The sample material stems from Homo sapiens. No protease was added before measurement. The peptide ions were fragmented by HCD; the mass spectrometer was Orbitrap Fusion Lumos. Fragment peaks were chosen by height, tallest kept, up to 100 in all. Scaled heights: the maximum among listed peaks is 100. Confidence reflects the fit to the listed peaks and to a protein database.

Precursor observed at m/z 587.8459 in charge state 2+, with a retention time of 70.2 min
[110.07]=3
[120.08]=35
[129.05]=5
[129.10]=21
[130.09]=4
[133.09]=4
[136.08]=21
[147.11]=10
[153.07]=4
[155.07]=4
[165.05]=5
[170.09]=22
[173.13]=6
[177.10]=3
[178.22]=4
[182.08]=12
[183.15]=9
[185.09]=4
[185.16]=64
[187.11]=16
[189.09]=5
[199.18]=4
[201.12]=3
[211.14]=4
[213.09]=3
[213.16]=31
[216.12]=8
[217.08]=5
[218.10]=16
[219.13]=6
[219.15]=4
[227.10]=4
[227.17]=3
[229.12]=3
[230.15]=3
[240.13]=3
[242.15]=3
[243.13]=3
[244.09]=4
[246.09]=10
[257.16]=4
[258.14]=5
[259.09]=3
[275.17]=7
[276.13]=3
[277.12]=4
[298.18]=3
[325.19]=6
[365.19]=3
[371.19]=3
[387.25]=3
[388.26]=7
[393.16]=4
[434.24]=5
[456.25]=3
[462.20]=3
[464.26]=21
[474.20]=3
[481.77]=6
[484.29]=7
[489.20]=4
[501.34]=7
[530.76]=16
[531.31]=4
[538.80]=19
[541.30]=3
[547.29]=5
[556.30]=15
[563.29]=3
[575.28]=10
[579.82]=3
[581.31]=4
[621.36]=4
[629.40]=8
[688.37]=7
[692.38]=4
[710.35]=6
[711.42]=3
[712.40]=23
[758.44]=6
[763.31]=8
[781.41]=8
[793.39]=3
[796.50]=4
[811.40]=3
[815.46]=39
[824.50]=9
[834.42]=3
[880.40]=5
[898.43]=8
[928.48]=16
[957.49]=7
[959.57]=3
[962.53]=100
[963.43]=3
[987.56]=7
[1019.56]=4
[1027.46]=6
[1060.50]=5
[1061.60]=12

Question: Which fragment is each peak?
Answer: immonium F at 120.08, y1-H2O at 129.10, y1-NH3 at 130.09, y1 at 147.11, a2 at 185.16, b2 at 213.16, y2-H2O at 257.16, y2-NH3 at 258.14, y2 at 275.17, int(EQL) at 371.19, y3 at 388.26, int(FGEQ) at 462.20, y8 2+ at 481.77, y4 at 501.34, y5 at 629.40, y6 at 758.44, y7 at 815.46, y8 at 962.53, y9 at 1061.60

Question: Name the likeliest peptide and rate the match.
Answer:
  IVFGEQLIQK [0.99]

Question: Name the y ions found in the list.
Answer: y1, y2, y3, y4, y5, y6, y7, y8 and y9.